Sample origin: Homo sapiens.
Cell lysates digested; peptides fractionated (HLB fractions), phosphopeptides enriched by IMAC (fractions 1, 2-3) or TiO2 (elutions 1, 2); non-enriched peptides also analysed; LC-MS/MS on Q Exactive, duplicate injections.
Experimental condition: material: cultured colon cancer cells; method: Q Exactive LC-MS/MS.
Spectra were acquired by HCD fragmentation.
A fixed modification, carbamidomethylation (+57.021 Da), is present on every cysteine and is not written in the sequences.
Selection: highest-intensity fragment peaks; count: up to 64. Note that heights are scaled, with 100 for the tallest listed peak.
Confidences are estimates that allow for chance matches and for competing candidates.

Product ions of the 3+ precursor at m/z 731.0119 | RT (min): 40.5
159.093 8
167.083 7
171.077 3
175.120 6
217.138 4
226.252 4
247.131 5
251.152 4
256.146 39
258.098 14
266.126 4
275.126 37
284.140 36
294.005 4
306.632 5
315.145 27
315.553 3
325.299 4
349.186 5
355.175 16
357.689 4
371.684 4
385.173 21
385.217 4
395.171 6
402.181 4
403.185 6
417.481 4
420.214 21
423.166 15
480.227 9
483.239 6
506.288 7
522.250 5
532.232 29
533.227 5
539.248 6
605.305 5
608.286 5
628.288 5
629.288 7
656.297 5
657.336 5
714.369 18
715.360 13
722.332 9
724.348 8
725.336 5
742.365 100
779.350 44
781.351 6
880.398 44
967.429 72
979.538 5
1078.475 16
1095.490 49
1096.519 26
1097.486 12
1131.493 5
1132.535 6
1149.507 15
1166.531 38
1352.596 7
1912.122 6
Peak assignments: 175.120 [y1 +R] | 349.186 [y3 +SS] | 480.227 [y4 +M] | 608.286 [y5 +Q] | 722.332 [y6 +N] | 779.350 [y7 +G] | 880.398 [y8 +T] | 967.429 [y9 +S] | 1095.490 [y10 +Q] | 1166.531 [y11 +A] | 1352.596 [y12 +W] | 725.336 [y13++ +P] | 275.126 [b2 +HH] | 403.185 [b3 +Q] | 532.232 [b4 +E] | 629.288 [b5 +P] | 315.145 [b5++] | 742.365 [b6 +L] | 371.684 [b6++] | 420.214 [b7++ +P] | 1096.519 [b9 +WA] | 1078.475 [y10-NH3] | 539.248 [y10-H2O++] | 1149.507 [y11-NH3] | 385.173 [b3-H2O] | 306.632 [b5-NH3++] | 724.348 [b6-H2O] | 247.131 [a2] | 714.369 [a6] | 256.146 [internal-PW-CO] | 266.126 [internal-HQ] | 284.140 [internal-PW] | 355.175 [internal-PWA] | 395.171 [internal-HQE] | 483.239 [internal-PWAQ] | 159.093 [immonium W]
Leading candidate: HHQEPLPWAQSTGNQMSSR
Estimated probability: 0.99
Modifications: none; Molecular formula: C92H139N31O30S; Calculated monoisotopic mass: 2190.0025 Da; Error: +5.2 ppm; Cleavages seen: 16 of 18; Species: Homo sapiens; Stretches of unproven order: none